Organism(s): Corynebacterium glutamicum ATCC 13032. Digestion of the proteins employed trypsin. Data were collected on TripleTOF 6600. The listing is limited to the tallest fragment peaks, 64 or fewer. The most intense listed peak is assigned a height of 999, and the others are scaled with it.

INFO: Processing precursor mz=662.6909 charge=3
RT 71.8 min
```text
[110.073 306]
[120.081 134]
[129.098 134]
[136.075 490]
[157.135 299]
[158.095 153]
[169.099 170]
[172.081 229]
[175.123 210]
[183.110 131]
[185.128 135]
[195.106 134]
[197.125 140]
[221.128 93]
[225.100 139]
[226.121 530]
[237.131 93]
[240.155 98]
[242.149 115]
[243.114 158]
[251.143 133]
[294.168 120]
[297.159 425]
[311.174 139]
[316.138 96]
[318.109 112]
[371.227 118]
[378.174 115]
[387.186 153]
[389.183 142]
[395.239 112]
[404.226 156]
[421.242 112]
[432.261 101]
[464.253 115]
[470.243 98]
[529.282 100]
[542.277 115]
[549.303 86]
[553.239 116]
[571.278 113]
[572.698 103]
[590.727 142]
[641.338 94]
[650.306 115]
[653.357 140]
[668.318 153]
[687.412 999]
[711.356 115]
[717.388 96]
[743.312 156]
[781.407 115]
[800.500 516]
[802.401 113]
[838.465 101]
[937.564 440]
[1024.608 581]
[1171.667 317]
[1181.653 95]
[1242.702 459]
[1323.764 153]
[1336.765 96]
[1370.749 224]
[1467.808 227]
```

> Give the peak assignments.
404.226 = y(4), 687.412 = y(7) +GLI, 800.500 = y(8) +I, 937.564 = y(9) +H, 1024.608 = y(10) +S, 1171.667 = y(11) +F, 1242.702 = y(12) +A, 1370.749 = y(13) +Q, 1467.808 = y(14) +P, 185.128 = b(2) +LA, 242.149 = b(3) +G, 158.095 = y(1)-NH3, 157.135 = a(2), 225.100 = internal SH, 226.121 = internal PQ, 371.227 = internal GLIS, 389.183 = internal YPQ, 668.318 = internal PQAFSH, 110.073 = imm(H), 120.081 = imm(F), 136.075 = imm(Y)

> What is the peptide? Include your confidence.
{"LAGNYPQAFSHIGLISAAR": 0.99}